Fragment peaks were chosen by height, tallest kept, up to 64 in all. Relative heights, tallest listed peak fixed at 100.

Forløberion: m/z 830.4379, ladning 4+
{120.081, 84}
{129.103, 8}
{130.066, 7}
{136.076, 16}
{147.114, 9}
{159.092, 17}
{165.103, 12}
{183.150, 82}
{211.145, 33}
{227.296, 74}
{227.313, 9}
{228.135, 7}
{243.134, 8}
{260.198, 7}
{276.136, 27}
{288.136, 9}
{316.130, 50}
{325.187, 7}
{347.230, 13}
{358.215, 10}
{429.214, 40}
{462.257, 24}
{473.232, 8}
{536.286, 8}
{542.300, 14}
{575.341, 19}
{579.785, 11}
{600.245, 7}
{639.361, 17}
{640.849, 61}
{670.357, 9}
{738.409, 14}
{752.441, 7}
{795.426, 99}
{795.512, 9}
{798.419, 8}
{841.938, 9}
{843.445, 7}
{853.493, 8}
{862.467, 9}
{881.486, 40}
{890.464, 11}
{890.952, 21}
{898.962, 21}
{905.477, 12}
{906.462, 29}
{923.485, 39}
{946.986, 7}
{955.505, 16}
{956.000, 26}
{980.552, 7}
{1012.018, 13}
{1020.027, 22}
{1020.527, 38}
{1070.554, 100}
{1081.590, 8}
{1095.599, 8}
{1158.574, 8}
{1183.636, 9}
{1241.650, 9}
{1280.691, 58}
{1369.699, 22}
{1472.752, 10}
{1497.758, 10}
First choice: WELLQQM[+15.9949]NVGTRPINLEPIFQGYIDSLK (very strong, 99%)
PTMs: oxidation on M7 | Molecular formula: C151H236N38O44S | Matched intensity: 75% | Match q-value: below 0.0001 | Protein: Keratin, type II cytoskeletal 2 epidermal (KRT2, P35908) | Neutral mass: 3317.722 Da | Stretches of unproven order: W1-E2, M7-V9, G10-I14
Peak annotations: 147.114 = y1+ | 260.198 = y2+ | 347.230 = y3+ | 462.257 = y4+ | 575.341 = y5+ | 738.409 = y6+ | 795.426 = y7+ | 923.485 = y8+ | 1070.554 = y9+ | 1183.636 = y10+ | 1280.691 = y11+ | 640.849 = y11++ | 316.130 = b2+ | 429.214 = b3+ | 542.300 = b4+ | 670.357 = b5+ | 798.419 = b6+ | 1158.574 = b9+ | 841.938 = b14++ | 898.962 = b15++ | 955.505 = b16++ | 1020.027 = b17++ | 129.103 = y1-H2O+ | 905.477 = y8-H2O+ | 906.462 = y8-NH3+ | 946.986 = b16-NH3++ | 288.136 = a2+ | 183.150 = int. PI-CO | 211.145 = int. PI | 228.135 = int. IN | 243.134 = int. EL | 276.136 = int. FQ | 325.187 = int. PIN | 358.215 = int. PIF | 120.081 = F immonium | 136.076 = Y immonium | 159.092 = W immonium | 956.000 = b16++ M+1 | 1020.527 = b17++ M+1

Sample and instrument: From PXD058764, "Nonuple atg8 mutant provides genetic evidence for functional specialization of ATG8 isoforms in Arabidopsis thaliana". Sample: Arabidopsis thaliana. Recorded for this sample: strain: Col-0; material: seedlings, 7-day-old; extract: streptavidin pull-down of biotinylated proteins, on-bead trypsin digest. Protease: trypsin. Acquired on Orbitrap Exploris 480 with HCD.